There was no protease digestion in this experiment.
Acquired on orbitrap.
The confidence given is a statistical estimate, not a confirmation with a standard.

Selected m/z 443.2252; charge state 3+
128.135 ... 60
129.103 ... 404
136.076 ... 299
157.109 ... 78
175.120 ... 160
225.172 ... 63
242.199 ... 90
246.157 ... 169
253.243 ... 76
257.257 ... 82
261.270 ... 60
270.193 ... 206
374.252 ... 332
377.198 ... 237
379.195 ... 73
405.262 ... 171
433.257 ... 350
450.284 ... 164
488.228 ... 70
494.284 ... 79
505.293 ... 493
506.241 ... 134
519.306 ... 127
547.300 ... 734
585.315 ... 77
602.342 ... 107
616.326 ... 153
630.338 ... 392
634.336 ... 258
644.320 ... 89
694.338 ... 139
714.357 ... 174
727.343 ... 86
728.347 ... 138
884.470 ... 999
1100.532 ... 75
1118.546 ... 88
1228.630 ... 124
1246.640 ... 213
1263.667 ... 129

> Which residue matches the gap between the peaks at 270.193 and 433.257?
Observed 163.064, residue mass 163.063, matched to tyrosine (Y).

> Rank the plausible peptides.
RIYNM(ox)EMARK - 0.99

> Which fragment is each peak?
129.103 y(1)-H2O, 136.076 imm Y, 242.199 a(2), 270.193 b(2), 374.252 y(3), 405.262 a(3), 433.257 b(3), 488.228 int. EMAR, 505.293 y(4), 519.306 a(4), 547.300 b(4), 616.326 y(5)-H2O, 630.338 b(5)-CH4SO, 634.336 y(5), 694.338 b(5)

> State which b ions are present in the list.
b2, b3, b4 and b5.

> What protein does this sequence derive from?
Small ribosomal subunit protein bS21m (MRPS21, P82921), residues 62 to 71.

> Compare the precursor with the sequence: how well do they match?
Theoretical m/z 443.2252; mass error +0.1 ppm.

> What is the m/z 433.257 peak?
The ion at m/z 433.257 is b(3), corresponding to the first 3 residues (RIY), charge 1+.